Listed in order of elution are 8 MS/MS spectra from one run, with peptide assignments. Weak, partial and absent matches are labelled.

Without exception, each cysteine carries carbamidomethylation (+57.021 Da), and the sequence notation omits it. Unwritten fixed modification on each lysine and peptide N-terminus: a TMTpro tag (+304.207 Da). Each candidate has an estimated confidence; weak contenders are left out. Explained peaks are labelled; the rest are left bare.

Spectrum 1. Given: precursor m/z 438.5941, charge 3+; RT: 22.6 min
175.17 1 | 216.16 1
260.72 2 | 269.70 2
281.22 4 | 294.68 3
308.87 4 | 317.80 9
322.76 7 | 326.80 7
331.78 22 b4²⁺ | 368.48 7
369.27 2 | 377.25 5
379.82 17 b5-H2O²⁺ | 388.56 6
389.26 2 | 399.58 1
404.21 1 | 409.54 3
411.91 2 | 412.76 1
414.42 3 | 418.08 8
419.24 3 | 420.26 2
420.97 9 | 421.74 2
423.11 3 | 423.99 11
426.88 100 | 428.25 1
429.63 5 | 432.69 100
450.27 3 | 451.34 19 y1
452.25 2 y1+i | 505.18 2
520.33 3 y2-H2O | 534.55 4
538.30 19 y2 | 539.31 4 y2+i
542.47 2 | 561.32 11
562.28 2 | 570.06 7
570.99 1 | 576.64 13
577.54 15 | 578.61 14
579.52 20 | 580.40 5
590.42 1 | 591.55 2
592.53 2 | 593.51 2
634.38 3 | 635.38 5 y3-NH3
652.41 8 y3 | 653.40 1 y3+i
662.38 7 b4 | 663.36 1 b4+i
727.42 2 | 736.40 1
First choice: SAAQNSK 0.20 or QQGTGSK 0.15
Measured neutral mass: 1312.760 Da

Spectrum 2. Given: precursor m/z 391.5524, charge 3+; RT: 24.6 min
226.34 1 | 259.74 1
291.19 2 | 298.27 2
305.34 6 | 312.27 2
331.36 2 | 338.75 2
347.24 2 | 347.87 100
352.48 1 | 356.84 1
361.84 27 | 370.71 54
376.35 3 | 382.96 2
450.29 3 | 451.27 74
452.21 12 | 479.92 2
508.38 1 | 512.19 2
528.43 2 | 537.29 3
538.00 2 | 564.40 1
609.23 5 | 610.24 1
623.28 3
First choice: not identified
Measured neutral mass: 1171.635 Da

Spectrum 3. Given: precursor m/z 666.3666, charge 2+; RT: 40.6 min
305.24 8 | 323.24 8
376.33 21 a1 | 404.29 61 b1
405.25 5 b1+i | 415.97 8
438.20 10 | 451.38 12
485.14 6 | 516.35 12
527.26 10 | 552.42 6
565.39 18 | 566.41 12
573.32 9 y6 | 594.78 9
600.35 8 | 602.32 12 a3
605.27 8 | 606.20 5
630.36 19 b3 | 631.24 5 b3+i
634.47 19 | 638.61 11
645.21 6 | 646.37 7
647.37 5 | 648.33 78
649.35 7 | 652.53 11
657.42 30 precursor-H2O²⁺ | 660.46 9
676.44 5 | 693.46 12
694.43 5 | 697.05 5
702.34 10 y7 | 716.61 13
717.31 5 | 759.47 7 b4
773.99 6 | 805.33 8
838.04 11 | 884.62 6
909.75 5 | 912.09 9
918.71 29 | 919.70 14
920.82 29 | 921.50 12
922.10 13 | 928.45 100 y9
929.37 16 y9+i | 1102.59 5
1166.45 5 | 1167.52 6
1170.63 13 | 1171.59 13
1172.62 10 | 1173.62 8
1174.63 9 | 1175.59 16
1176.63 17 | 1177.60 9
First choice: VPEEQAAGAR 0.55
Measured neutral mass: 1330.719 Da

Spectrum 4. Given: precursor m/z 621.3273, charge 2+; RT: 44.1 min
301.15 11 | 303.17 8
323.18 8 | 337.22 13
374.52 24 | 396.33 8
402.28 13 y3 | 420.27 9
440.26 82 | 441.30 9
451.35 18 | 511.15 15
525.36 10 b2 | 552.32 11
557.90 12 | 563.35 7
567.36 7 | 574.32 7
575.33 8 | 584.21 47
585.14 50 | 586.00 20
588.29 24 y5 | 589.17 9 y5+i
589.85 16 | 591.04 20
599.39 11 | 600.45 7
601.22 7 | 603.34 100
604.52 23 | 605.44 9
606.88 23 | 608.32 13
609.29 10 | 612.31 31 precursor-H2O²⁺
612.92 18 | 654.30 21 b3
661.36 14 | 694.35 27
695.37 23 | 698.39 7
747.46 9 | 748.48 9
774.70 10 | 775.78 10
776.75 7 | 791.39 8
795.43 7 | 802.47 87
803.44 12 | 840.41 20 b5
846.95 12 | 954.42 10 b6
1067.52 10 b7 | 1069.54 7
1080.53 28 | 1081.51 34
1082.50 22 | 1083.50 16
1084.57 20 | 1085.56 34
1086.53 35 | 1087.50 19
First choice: GYEGENLR 0.70
Measured neutral mass: 1240.640 Da

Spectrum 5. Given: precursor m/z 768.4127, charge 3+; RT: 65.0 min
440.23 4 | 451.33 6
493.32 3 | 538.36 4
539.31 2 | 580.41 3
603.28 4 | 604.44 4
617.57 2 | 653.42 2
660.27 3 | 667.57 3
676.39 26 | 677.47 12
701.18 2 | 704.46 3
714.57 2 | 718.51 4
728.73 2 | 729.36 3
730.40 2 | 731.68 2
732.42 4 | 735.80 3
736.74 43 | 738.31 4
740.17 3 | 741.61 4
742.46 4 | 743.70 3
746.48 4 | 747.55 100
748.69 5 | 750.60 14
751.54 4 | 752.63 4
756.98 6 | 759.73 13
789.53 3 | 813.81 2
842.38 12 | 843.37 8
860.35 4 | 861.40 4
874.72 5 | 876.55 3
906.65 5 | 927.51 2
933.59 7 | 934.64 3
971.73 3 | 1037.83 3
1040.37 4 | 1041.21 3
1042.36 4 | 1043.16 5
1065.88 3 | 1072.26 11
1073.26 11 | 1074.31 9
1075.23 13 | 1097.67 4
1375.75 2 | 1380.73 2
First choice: unknown
Measured neutral mass: 2302.216 Da

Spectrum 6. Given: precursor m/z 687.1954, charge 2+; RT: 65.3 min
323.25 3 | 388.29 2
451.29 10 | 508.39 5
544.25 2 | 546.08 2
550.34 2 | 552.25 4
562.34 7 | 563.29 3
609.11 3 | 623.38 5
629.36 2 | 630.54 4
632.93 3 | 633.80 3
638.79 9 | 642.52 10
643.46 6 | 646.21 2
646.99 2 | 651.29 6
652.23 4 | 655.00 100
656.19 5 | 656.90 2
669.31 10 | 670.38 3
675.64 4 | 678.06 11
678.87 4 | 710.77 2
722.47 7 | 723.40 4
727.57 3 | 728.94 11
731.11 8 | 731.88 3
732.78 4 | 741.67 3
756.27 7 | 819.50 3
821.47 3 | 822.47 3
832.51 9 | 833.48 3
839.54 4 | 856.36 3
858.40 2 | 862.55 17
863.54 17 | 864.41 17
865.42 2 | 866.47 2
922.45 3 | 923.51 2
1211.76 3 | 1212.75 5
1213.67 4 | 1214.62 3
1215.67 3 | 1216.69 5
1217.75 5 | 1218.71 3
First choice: not identified
Measured neutral mass: 1372.376 Da

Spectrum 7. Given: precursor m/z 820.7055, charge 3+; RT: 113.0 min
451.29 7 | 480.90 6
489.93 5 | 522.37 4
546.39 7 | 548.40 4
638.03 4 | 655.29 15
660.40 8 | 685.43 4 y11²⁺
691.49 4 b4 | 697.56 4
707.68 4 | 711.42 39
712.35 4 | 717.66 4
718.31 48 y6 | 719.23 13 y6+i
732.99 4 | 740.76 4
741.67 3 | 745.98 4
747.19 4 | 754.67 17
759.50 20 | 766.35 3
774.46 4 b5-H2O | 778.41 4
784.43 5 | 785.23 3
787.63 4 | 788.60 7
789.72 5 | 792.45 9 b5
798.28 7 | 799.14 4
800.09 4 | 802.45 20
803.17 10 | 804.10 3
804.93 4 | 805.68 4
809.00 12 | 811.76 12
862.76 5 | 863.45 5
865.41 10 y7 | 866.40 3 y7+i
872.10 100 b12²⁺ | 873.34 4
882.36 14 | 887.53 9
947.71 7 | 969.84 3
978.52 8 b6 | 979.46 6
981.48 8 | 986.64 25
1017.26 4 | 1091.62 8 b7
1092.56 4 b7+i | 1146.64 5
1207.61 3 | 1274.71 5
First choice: TDLGTWLCDDNFPDDESR 0.90
PTMs: only the fixed ones; Measured neutral mass: 2459.095 Da

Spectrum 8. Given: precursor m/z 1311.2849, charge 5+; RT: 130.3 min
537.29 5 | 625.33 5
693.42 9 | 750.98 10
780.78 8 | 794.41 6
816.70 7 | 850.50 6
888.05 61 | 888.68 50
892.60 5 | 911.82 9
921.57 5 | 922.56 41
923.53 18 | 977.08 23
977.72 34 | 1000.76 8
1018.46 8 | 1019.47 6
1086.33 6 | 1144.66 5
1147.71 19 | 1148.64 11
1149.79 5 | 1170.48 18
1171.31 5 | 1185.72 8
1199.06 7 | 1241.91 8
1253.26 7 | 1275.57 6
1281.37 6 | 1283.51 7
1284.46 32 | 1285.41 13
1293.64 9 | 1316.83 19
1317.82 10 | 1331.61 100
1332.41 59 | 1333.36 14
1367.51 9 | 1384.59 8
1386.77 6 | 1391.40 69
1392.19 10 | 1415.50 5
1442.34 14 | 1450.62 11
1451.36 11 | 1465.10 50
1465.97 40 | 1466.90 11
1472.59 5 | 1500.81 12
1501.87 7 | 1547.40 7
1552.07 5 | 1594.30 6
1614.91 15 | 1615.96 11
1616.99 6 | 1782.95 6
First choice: unassigned
Measured neutral mass: 6551.388 Da

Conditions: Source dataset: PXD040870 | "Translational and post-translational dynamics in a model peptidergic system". The analysed material came from Rattus norvegicus. Sample conditions: strain: Sprague Dawley; material: supraoptic nucleus (neuronal cell bodies); group: treatments mixed within TMT plex: control and 48 h water deprivation; fraction: 12. The enzyme used for digestion was trypsin. Which instrument and fragmentation? Orbitrap Fusion Lumos and CID. MS2 resolution: low (0.5 m/z tolerance).